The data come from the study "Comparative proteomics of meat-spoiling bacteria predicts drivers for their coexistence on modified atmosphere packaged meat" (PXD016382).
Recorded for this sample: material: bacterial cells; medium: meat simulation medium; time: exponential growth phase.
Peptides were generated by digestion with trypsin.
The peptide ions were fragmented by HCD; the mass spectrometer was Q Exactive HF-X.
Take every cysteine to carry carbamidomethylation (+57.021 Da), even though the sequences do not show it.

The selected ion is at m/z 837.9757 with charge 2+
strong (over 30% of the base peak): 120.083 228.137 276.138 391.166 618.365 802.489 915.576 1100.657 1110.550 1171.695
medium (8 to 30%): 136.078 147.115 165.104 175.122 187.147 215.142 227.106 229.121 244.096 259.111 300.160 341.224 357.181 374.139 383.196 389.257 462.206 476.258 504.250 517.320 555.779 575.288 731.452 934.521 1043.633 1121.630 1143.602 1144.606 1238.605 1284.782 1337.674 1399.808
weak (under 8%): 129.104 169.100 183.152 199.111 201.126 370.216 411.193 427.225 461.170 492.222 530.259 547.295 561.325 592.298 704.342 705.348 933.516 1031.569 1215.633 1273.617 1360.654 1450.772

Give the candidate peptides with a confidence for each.
1. FQDIAGQLAITQTLR 99%

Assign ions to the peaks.
120.083 [imm(F)] | 175.122 [y1] | 187.147 [int. IT-CO] | 201.126 [int. DI-CO] | 215.142 [int. IT] | 229.121 [int. DI] | 244.096 [int. QD] | 259.111 [b2-NH3] | 276.138 [b2] | 300.160 [int. DIA] | 357.181 [int. QDI] | 370.216 [int. IAGQ] | 374.139 [b3-NH3] | 389.257 [y3] | 391.166 [b3] | 476.258 [a4] | 504.250 [b4] | 517.320 [y4] | 547.295 [a5] | 575.288 [b5] | 618.365 [y5] | 731.452 [y6] | 802.489 [y7] | 915.576 [y8] | 1043.633 [y9] | 1100.657 [y10] | 1171.695 [y11] | 1284.782 [y12] | 1399.808 [y13]

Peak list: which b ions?
b2, b3, b4 and b5.

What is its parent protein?
DNA-directed DNA polymerase (dnaX, A0AAW8R5M6, Carnobacterium divergens), residues 15 to 29 (other genes whose proteins hold it: 1).